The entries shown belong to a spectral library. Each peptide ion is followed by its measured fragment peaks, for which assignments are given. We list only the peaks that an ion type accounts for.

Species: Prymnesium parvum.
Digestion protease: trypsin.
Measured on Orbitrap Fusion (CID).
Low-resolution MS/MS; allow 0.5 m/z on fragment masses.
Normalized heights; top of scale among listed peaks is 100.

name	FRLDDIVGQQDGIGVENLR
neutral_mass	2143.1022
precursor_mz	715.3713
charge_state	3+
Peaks
402.35=9.0% [y_3]
403.28=3.4% [y_3 isotope]
531.33=35.4% [y_4]
586.84=7.5% [b_10^2+]
630.33=13.6% [y_5 or b_5-NH3]
643.31=12.7% [y_12^2+]
644.80=10.8% [b_11^2+]
647.27=4.0% [b_5]
672.86=7.0% [b_12^2+]
687.44=100.0% [y_6]
688.39=46.7% [y_6 isotope]
729.83=20.3% [b_13^2+]
758.37=8.5% [b_14^2+]
760.40=14.6% [b_6]
761.47=8.0% [b_6 isotope]
800.50=4.4% [y_7]
857.53=16.3% [y_8]
858.52=10.0% [y_8 isotope]
859.51=25.1% [b_7]
916.61=3.3% [b_8]
972.61=18.4% [y_9]
973.58=8.0% [y_9 isotope]
1044.50=4.4% [b_9]
1100.57=5.7% [y_10]
1101.56=4.1% [y_10 isotope]
Conf.: secure